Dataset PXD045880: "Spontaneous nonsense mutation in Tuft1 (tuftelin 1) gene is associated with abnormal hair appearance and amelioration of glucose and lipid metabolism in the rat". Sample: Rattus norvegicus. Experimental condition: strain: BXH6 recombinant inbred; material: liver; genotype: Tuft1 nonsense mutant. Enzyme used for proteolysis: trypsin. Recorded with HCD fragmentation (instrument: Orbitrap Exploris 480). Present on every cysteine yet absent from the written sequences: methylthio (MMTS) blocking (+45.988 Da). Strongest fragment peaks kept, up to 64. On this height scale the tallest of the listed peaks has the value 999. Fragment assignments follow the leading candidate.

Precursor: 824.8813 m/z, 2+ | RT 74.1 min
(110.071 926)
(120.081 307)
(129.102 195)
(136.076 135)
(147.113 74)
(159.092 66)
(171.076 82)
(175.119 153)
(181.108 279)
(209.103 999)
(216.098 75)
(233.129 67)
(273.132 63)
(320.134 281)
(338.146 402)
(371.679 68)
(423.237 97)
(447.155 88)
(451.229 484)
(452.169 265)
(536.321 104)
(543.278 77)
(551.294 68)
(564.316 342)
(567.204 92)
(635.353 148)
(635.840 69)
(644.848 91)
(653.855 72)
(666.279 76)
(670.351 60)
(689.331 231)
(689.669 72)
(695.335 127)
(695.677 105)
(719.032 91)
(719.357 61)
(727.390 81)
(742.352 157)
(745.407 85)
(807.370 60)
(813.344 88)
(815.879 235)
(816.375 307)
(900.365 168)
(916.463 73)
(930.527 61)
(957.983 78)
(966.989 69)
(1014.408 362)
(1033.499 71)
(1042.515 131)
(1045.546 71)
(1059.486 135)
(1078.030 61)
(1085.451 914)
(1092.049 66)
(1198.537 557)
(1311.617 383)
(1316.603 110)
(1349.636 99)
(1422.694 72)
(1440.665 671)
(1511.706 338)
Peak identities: y1 +R = 175.119; y3 +QC = 452.169; y4 +D = 567.204; y5 +V = 666.279; y6 +F = 813.344; y7 +S = 900.365; y8 +N = 1014.408; y9 +A = 1085.451; y10 +I = 1198.537; y11 +L = 1311.617; y12 +E = 1440.665; y13 +A = 1511.706; b2 +HA = 209.103; b3 +E = 338.146; b4 +L = 451.229; b5 +I = 564.316; b6 +A = 635.353; b3-H2O = 320.134; a2 = 181.108; a4 = 423.237; a5 = 536.321; p-H2O++ = 815.879; p-NH3++ = 816.375; imm H = 110.071; imm F = 120.081
Peptide call: HAELIANSFVDQCR
Assignment confidence: 0.99
Competing matches: none found
Modifications: only the fixed ones
Calculated monoisotopic mass: 1647.7497 Da
Error: -1.0 ppm
Backbone bonds with an ion: 12 of 13
Protein: Ataxin-10 (Atxn10, Q9ER24)
Protein positions: 271-284
Neutral mass: 1647.748 Da
Order not shown by the fragments: Q12-C13